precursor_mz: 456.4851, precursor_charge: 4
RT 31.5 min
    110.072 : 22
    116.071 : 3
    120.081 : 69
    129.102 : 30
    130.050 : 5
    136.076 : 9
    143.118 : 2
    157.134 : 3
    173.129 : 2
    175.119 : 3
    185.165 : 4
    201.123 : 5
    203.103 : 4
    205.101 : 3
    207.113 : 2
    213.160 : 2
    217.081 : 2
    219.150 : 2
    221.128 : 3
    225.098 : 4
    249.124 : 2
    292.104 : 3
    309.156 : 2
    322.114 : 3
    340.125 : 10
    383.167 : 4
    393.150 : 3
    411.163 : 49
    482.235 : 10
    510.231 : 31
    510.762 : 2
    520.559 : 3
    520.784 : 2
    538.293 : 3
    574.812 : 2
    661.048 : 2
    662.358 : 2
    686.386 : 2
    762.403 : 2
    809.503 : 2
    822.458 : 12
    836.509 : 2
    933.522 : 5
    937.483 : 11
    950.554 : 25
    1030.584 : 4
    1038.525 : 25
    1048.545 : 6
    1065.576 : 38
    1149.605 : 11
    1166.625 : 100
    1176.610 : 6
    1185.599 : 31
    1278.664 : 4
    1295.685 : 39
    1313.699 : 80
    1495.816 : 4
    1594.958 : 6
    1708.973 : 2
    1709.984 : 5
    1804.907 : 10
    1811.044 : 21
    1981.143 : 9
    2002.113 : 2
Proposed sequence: HSDAVFTDNYTRLRK
How sure: 99%
Precursor mass error: -0.5 ppm
Bond coverage: 8 of 14
Organism: Mus musculus
Measured neutral mass: 1821.911 Da
Residues the ladder does not order: H1-S2, Y10-K15
Annotated peaks:
110.07  immonium H
120.08  immonium F
129.10  y1-H2O
136.08  immonium Y
217.08  int. TD
221.13  int. FT-CO
225.10  b2
249.12  int. FT
322.11  b3-H2O
340.13  b3
383.17  a4
393.15  b4-H2O
411.16  b4
482.24  a5
510.23  b5
574.81  y9-H2O²⁺
836.51  y6
933.52  y7-NH3
950.55  y7
1048.55  y8-NH3
1065.58  y8
1149.61  y9-NH3
1166.63  y9
1295.69  y10-H2O
1313.70  y10

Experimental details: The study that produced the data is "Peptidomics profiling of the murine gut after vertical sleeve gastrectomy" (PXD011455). Species of origin: Mus musculus. Recorded for this sample: extract: 80% acetonitrile supernatant, HLB solid phase extraction, reduced and alkylated peptides. The spectra come from peptides that were not subjected to protease digestion. Instrument for these spectra: Q Exactive.